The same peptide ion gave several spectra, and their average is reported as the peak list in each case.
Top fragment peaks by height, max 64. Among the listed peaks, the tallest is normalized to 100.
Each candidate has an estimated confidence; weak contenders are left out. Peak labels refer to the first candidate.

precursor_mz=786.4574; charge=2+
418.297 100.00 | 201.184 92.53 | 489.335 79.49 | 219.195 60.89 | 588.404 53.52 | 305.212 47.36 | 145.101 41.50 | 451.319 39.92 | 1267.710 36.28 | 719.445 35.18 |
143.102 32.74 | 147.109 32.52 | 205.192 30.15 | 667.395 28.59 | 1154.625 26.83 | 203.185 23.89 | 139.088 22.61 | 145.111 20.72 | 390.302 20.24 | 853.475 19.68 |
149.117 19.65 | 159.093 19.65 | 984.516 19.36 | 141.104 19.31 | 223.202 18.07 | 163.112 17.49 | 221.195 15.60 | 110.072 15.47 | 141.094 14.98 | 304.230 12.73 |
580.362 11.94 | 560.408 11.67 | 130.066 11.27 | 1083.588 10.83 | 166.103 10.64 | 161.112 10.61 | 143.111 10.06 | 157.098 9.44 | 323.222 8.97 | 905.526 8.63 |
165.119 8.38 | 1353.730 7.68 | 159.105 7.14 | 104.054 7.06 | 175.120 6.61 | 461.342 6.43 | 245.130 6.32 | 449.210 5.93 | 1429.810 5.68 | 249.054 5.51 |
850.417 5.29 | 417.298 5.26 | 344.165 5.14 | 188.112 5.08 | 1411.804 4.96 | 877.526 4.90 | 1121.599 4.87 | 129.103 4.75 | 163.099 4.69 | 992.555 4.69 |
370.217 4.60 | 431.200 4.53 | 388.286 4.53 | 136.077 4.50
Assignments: 451.319 y1, 580.362 y2, 667.395 y3, 853.475 y4, 984.516 y5, 1083.588 y6, 1154.625 y7, 418.297 b1, 489.335 b2, 588.404 b3, 719.445 b4, 905.526 b5, 992.555 b6, 1121.599 b7, 390.302 a1, 461.342 a2, 560.408 a3, 877.526 a5, 104.054 immonium M, 159.093 immonium W, 305.212 cleaved tag
Candidate: [iTRAQ8plex]-IAVMWSEK[iTRAQ8plex] (confident)
Monoisotopic mass: 1570.9003 Da
Backbone bonds with an ion: 7 of 7
From protein: Inhibitor of vertebrate lysozyme (ivy, P0AD59)
Protein's organism: Escherichia coli
Order not shown by the fragments: none

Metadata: This sample is of Escherichia coli origin. The fragmentation method was HCD.